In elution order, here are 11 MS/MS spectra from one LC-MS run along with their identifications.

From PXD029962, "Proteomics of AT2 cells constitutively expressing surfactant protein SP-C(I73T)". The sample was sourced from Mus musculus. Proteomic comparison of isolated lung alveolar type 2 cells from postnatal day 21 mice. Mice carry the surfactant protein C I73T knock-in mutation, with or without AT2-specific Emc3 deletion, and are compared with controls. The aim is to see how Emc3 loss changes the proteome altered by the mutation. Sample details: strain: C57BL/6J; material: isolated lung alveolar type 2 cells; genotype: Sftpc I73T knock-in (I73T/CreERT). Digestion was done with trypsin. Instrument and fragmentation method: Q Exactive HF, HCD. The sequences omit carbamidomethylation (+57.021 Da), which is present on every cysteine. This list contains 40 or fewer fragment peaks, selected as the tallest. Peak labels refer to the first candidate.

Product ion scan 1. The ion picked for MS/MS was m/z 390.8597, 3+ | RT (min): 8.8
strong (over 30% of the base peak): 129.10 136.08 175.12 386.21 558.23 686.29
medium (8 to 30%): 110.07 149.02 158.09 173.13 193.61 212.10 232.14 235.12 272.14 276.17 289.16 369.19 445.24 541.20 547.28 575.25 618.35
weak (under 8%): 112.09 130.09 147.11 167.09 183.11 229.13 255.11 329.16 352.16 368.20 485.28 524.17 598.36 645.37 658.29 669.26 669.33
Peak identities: y1 at 175.12; y2 at 289.16; y3 at 386.21; y3(2+) at 193.61; y4 at 485.28; b5 at 558.23; b6 at 686.29; y1-NH3 at 158.09; y2-NH3 at 272.14; y3-H2O at 368.20; y3-NH3 at 369.19; b5-NH3 at 541.20; b6-NH3 at 669.26; a6 at 658.29; internal-PN at 212.10; internal-DRG at 329.16; immonium R-NH3 at 112.09
Peptide matches: {"NDRGDQVPNR": "99%"}

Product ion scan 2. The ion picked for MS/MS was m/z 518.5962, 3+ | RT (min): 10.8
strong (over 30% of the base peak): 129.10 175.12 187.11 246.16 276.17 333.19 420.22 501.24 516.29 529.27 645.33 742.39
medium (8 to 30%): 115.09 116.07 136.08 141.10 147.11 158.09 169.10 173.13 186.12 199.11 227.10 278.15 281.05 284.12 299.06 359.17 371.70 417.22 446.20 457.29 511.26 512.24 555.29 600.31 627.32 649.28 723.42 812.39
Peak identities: y1 at 175.12; y3 at 417.22; y4 at 516.29; y5 at 645.33; y6 at 742.39; y6(2+) at 371.70; b4 at 529.27; b7 at 812.39; y1-NH3 at 158.09; y5-H2O at 627.32; b4-H2O at 511.26; b4-NH3 at 512.24; internal-DPA at 284.12
Peptide matches: {"RKEDPADPEVNQR": "98%"}

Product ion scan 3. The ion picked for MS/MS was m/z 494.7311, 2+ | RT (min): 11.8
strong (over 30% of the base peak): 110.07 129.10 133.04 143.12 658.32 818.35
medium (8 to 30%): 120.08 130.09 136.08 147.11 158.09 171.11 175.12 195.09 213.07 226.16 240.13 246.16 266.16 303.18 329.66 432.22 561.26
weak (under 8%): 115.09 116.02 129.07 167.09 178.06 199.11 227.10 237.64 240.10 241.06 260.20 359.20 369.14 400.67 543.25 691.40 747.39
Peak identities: y1 at 175.12; y2 at 246.16; y3 at 303.18; y4 at 432.22; y5 at 561.26; y6 at 658.32; y6(2+) at 329.66; y7 at 818.35; b2 at 171.11; y1-NH3 at 158.09; y5-H2O at 543.25; y7-H2O(2+) at 400.67; a2 at 143.12; internal-GA at 129.07; internal-PE-CO at 199.11; internal-PE at 227.10; immonium C(cam) at 133.04
Peptide matches: {"AVCPEEGAR": "99%"}

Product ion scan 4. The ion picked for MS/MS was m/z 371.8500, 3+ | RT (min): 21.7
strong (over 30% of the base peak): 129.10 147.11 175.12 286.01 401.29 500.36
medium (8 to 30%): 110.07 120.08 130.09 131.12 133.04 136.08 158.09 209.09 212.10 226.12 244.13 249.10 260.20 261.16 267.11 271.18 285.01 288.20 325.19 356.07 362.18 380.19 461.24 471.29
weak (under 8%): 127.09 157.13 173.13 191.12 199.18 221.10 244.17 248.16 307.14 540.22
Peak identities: y1 at 147.11; y2 at 261.16; y4 at 461.24; b2 at 267.11; b3 at 380.19; b4 at 540.22; y1-H2O at 129.10; y1-NH3 at 130.09; y2-NH3 at 244.13; b2-H2O at 249.10; b3-H2O at 362.18; immonium H at 110.07; immonium C(cam) at 133.04
Peptide matches: {"EHLCLAENK": "99%"}

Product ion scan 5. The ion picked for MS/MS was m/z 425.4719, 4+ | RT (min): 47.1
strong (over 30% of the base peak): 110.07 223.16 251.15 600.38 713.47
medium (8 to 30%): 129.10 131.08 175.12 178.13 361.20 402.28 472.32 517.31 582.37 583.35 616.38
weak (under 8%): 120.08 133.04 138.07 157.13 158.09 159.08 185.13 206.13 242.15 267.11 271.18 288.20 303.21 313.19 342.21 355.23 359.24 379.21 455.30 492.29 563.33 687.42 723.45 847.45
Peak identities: y1 at 175.12; y2 at 303.21; y3 at 402.28; y4 at 517.31; y5 at 616.38; y5(3+) at 206.13; y6 at 687.42; y7 at 847.45; b2 at 159.08; y1-NH3 at 158.09; a2 at 131.08; immonium H at 110.07; immonium C(cam) at 133.04
Peptide matches: {"SALEHSVQCAVDVKR": "99%"}

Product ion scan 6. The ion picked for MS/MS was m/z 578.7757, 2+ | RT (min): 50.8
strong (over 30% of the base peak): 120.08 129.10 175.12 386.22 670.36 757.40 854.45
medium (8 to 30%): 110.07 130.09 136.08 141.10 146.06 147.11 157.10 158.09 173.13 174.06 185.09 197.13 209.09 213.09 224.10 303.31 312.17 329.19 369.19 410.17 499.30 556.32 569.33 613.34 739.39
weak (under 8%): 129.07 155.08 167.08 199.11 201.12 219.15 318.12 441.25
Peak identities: y1 at 175.12; y3 at 329.19; y4 at 386.22; y5 at 499.30; y6 at 556.32; y7 at 613.34; y8 at 670.36; y9 at 757.40; y10 at 854.45; b1 at 174.06; y1-NH3 at 158.09; y3-NH3 at 312.17; y4-NH3 at 369.19; y9-H2O at 739.39; a1 at 146.06; internal-GP at 155.08; internal-PS-CO at 157.10; internal-PS-H2O at 167.08; internal-PS at 185.09
Peptide matches: {"[Acetyl]-MEPSGGGLGPGR": "99%"}

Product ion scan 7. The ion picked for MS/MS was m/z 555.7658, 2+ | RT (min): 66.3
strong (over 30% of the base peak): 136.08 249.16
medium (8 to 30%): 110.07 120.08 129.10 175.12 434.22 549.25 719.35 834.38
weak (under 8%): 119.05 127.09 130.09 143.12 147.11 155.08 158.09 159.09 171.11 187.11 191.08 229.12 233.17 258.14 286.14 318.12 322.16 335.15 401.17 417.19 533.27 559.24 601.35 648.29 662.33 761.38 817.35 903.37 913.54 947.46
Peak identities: y1 at 175.12; y2 at 335.15; y3 at 434.22; y4 at 549.25; y5 at 662.33; y6 at 719.35; y7 at 834.38; y8 at 947.46; y1-NH3 at 158.09; y2-NH3 at 318.12; y3-NH3 at 417.19; y7-NH3 at 817.35; a2 at 249.16; internal-GL-CO at 143.12; internal-GL at 171.11; internal-LD at 229.12; internal-LDG at 286.14; internal-DGLD at 401.17; immonium Y at 136.08
Peptide matches: {"YLDGLDVCR": "99%"}

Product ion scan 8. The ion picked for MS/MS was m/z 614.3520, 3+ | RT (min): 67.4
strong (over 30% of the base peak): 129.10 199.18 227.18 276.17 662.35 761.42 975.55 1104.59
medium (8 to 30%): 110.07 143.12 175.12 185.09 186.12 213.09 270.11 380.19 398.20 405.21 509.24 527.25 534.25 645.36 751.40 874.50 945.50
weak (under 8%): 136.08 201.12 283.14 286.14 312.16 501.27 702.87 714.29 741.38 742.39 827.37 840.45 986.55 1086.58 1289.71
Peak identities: y1 at 175.12; y2 at 276.17; y3 at 405.21; y4 at 534.25; y5 at 662.35; y6 at 761.42; y7 at 874.50; y8 at 975.55; y9 at 1104.59; y11 at 1289.71; y11(2+) at 645.36; y12(2+) at 702.87; y13(2+) at 751.40; y13(3+) at 501.27; b2 at 227.18; y9-H2O at 1086.58; y13-H2O(2+) at 742.39; a2 at 199.18; internal-PD-CO at 185.09; internal-GK at 186.12; internal-PD at 213.09; internal-PDG at 270.11; internal-PDGK at 398.20; internal-PDGKE at 527.25
Peptide matches: {"LLIPDGKETLVKEETR": "99%"}

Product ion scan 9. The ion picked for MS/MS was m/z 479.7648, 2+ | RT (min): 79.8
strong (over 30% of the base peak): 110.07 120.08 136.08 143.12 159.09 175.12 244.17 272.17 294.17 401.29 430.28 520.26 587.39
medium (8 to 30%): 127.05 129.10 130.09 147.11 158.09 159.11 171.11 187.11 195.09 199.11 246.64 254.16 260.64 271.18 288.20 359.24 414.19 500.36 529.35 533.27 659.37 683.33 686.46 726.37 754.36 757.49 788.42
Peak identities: y1 at 175.12; y2 at 288.20; y3 at 401.29; y5 at 659.37; y6 at 788.42; b2 at 171.11; y1-NH3 at 158.09; y2-NH3 at 271.18; a2 at 143.12
Peptide matches: {"GLEEELLR": "99%"}
Another precursor seems to contribute: RHPEYAVSVLLR, 3+, precursor 480.61. Ions: b2 at 294.17; y4 at 500.36; b4 at 520.26; y5 at 587.39; b5 at 683.33; y6 at 686.46; b6 at 754.36; y7 at 757.49

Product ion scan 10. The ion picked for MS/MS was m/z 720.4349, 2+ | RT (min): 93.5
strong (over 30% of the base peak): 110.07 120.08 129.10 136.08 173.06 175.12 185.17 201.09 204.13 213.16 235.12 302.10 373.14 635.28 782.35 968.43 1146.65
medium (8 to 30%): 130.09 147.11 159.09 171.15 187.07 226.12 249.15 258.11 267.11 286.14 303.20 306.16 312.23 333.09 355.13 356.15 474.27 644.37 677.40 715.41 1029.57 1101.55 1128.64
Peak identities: y1 at 147.11; y5 at 474.27; y7 at 644.37; y8 at 715.41; y12 at 1029.57; y13 at 1128.64; b2 at 213.16; b3 at 312.23; y1-H2O at 129.10; y1-NH3 at 130.09; a2 at 185.17
Peptide matches: {"VLVVGSGIAGLGAAQK": "90%"}
Another precursor seems to contribute: DGEAVWFGCDVGK, 2+, precursor 720.32. Ions: b2 at 173.06; y2 at 204.13; b3 at 302.10; y3 at 303.20; b4 at 373.14; y6 at 635.28; y7 at 782.35; y8 at 968.43

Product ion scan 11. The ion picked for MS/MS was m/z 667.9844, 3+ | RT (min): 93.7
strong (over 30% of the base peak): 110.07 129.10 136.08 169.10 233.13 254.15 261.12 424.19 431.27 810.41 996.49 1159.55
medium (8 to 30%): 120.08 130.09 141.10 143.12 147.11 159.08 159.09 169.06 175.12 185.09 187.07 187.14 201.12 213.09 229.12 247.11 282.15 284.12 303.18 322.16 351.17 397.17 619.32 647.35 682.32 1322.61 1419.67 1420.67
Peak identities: y1 at 147.11; y3 at 431.27; y5 at 647.35; y6 at 810.41; y7 at 996.49; y8 at 1159.55; y9 at 1322.61; y10 at 1419.67; b2 at 187.07; y1-H2O at 129.10; y1-NH3 at 130.09; b2-H2O at 169.06; b3-H2O at 282.15; b4-H2O at 397.17; a2 at 159.08; internal-PA-CO at 141.10; internal-PA at 169.10; internal-DP-CO at 185.09; internal-ID-CO at 201.12; internal-DP at 213.09; internal-ID at 229.12; internal-PY-CO at 233.13; internal-PY at 261.12; internal-DPA at 284.12; internal-PYY at 424.19; immonium Y at 136.08; immonium W at 159.09; y10 13C at 1420.67
Peptide matches: {"EGIDPAPYYWYTDQRK": "99%"}